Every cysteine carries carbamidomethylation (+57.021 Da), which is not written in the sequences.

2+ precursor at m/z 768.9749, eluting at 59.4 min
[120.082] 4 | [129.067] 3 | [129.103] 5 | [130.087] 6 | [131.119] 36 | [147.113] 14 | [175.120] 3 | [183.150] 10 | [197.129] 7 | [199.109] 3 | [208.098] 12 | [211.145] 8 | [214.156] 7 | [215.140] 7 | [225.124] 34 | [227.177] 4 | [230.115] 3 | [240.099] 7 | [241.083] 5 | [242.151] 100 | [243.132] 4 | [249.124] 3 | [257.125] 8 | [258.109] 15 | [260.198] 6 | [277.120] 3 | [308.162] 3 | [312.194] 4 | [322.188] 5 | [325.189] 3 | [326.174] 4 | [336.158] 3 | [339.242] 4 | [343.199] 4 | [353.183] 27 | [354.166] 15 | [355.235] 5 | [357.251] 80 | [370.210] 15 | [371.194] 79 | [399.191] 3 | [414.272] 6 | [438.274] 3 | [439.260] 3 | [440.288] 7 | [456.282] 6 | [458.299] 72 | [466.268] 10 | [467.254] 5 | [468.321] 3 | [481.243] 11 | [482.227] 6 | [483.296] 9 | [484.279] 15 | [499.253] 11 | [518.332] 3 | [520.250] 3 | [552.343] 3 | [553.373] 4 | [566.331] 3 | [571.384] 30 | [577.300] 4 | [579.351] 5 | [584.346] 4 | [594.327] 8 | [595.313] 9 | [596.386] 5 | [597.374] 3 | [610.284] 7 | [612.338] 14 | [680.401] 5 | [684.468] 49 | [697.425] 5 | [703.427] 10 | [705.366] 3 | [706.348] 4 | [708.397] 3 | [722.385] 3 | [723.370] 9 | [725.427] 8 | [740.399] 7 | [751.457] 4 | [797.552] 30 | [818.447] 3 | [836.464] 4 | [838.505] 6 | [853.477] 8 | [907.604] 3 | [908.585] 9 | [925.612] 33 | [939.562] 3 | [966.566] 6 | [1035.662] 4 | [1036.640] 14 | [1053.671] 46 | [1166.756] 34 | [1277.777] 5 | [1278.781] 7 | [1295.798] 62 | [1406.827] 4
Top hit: LQELQQIIITPIK [very strong]
PTMs: none
Protein: Protein Smaug homolog 2 (SAMD4B, Q5PRF9)
Location: 380-392
Peak identities:
| m/z | ion |
|---|---|
| 129.103 | y1-H2O |
| 130.087 | y1-NH3 |
| 147.113 | y1 |
| 183.150 | PI-CO internal |
| 197.129 | IT-H2O internal |
| 199.109 | TP internal |
| 211.145 | PI internal |
| 214.156 | a2 |
| 215.140 | IT internal |
| 225.124 | b2-NH3 |
| 227.177 | II internal |
| 230.115 | QE-CO internal |
| 240.099 | QE-H2O internal |
| 242.151 | b2 |
| 257.125 | QQ internal |
| 258.109 | QE internal |
| 260.198 | y2 |
| 312.194 | ITP internal |
| 339.242 | y3-H2O |
| 343.199 | a3 |
| 353.183 | b3-H2O |
| 354.166 | b3-NH3 |
| 355.235 | QII internal |
| 357.251 | y3 |
| 370.210 | LQQ internal |
| 371.194 | b3 |
| 440.288 | y4-H2O |
| 456.282 | a4 |
| 458.299 | y4 |
| 466.268 | b4-H2O |
| 467.254 | b4-NH3 |
| 468.321 | QIII internal |
| 483.296 | LQQI internal |
| 484.279 | b4 |
| 499.253 | QELQ internal |
| 518.332 | y9-H2O 2+ |
| 553.373 | y5-H2O |
| 571.384 | y5 |
| 584.346 | a5 |
| 594.327 | b5-H2O |
| 595.313 | b5-NH3 |
| 612.338 | b5 |
| 684.468 | y6 |
| 703.427 | y12-H2O 2+ |
| 722.385 | b6-H2O |
| 723.370 | b6-NH3 |
| 740.399 | b6 |
| 797.552 | y7 |
| 853.477 | b7 |
| 907.604 | y8-H2O |
| 908.585 | y8-NH3 |
| 925.612 | y8 |
| 966.566 | b8 |
| 1035.662 | y9-H2O |
| 1036.640 | y9-NH3 |
| 1053.671 | y9 |
| 1166.756 | y10 |
| 1277.777 | y11-H2O |
| 1278.781 | y11-NH3 |
| 1295.798 | y11 |
| 1406.827 | y12-NH3 |

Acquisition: Organism of origin: Homo sapiens. Fragmentation was done with HCD.